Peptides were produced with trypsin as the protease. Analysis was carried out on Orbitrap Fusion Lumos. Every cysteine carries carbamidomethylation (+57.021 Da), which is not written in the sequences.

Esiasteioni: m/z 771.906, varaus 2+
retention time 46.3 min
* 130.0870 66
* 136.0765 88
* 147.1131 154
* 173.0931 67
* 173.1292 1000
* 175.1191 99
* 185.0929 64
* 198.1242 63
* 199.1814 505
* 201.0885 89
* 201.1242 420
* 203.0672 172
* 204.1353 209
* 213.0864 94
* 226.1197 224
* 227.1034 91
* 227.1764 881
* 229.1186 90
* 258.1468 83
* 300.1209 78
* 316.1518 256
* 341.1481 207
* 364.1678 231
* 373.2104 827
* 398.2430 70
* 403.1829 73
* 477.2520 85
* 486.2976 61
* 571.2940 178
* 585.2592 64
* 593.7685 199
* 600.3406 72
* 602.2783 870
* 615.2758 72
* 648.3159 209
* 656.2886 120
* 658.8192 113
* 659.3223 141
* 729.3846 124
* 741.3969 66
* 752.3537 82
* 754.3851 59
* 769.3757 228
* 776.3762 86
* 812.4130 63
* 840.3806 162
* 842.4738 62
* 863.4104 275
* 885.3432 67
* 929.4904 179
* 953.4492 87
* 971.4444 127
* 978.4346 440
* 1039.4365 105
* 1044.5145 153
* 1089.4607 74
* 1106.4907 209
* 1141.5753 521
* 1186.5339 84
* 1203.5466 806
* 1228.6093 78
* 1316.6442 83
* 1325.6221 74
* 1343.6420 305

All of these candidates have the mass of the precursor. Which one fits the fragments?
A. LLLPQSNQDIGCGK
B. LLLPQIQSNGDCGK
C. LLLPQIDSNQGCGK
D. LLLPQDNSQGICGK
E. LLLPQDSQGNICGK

It is E, LLLPQDSQGNICGK. Matches among the b and y ions: 10 for A, 10 for B, 10 for C, 12 for D and 14 for E.

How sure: confident, 99%
Fragment ions: 130.0870 y1-NH3+, 147.1131 y1+, 198.1242 internal-PQ-CO, 199.1814 a2+, 203.0672 internal-DS, 204.1353 y2+, 226.1197 internal-PQ, 227.1764 b2+, 341.1481 internal-PQD, 364.1678 y3+, 477.2520 y4+, 593.7685 y11-NH3++, 602.2783 y11++, 648.3159 y6+, 658.8192 y12++, 659.3223 y12++ isotope, 776.3762 y7+, 863.4104 y8+, 978.4346 y9+, 1089.4607 y10-NH3+, 1106.4907 y10+, 1203.5466 y11+, 1316.6442 y12+